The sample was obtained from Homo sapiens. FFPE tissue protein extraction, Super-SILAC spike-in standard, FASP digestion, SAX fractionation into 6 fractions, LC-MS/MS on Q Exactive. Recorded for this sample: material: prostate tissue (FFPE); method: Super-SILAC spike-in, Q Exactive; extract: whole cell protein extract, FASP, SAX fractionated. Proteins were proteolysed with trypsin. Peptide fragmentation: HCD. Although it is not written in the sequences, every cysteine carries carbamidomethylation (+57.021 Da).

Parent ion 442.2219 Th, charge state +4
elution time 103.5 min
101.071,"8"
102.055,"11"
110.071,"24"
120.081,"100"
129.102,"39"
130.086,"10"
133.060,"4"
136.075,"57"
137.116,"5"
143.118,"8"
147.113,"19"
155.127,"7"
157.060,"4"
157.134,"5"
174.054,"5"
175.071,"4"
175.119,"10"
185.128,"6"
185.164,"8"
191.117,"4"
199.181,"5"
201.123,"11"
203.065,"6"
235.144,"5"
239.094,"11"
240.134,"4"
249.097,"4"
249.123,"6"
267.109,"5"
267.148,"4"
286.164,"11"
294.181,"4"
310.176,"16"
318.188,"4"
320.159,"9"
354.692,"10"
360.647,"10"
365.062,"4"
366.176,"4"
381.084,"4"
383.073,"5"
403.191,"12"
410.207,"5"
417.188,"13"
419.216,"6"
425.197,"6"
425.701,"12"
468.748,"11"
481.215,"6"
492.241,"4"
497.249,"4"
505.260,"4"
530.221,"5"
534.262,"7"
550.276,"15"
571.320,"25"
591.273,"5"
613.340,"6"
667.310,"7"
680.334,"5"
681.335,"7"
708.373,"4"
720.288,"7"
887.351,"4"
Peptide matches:
  FEKN[+0.9840]FYVEHPEVAR: 0.99
Mods: deamidation on N4 | Elemental formula: C82H116N20O24 | Precursor neutral mass: 1764.858 Da | Stretches of unproven order: F1-E2, N4-F5, P10-A13
Annotated peaks:
175.119,y1
571.320,y5
286.164,y5 2+
708.373,y6
354.692,y6 2+
419.216,y7 2+
468.748,y8 2+
550.276,y9 2+
681.335,y11 2+
497.249,y12 3+
667.310,b5
410.207,y7-H2O 2+
249.123,a2
249.097,int EH-H2O
267.109,int EH
366.176,int VEH
102.055,Imm-E
110.071,Imm-H
120.081,Imm-F
136.075,Imm-Y